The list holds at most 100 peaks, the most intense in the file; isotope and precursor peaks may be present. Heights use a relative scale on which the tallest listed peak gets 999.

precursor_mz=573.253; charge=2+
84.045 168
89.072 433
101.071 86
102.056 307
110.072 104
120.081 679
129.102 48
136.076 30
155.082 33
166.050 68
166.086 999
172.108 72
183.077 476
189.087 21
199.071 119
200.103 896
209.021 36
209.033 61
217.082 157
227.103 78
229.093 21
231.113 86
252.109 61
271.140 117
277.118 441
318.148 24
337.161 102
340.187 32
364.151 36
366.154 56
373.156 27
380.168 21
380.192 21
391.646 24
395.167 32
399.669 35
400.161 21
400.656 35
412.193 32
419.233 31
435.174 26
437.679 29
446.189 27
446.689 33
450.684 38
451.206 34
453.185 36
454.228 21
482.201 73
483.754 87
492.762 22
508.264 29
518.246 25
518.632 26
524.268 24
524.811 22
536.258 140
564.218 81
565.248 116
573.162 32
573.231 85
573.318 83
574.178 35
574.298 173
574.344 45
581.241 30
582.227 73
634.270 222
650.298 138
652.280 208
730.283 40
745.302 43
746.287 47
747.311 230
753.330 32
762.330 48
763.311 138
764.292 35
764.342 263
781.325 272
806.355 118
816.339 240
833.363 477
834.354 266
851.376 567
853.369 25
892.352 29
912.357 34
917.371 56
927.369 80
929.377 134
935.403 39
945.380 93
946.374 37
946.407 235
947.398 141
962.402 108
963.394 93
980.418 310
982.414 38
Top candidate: AQAQHNNSEF (99%)
Mods: none; Calculated monoisotopic mass: 1144.4897 Da; Bonds covered: 8 of 9; Protein: Axin interactor, dorsalization-associated protein (AIDA, Q96BJ3); Protein's organism: Homo sapiens; Neutral mass: 1144.491 Da; Order taken from the database: A1-Q2
Fragment annotation: 84.045 imm E-H2O, 101.071 imm Q, 102.056 imm E, 110.072 imm H, 120.081 imm F, 166.086 y1, 172.108 a2, 183.077 b2-NH3, 189.087 SE-CO internal, 199.071 SE-H2O internal, 200.103 b2, 217.082 SE internal, 229.093 NN internal, 252.109 HN internal, 271.140 b3, 277.118 y2-H2O, 337.161 AQH internal, 364.151 y3-H2O, 366.154 HNN internal, 380.168 QHN internal, 451.206 AQHN internal, 453.185 HNNS internal, 482.201 b9-NH3^2, 508.264 a5, 518.246 b5-H2O, 536.258 b5, 650.298 b6, 730.283 y6-NH3, 747.311 y6, 764.342 b7, 833.363 b8-H2O, 834.354 b8-NH3, 851.376 b8, 929.377 y8-NH3, 946.407 y8, 962.402 b9-H2O, 963.394 b9-NH3, 980.418 b9

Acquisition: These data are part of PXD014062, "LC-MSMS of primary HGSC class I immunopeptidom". Taxon: Homo sapiens. Sample details: material: ovarian tumor tissue; clinical group: high-grade serous ovarian carcinoma; extract: MHC class I immunoprecipitated peptides (W6/32). No protease was added before measurement. The mass spectrometer used for acquisition was Q Exactive HF.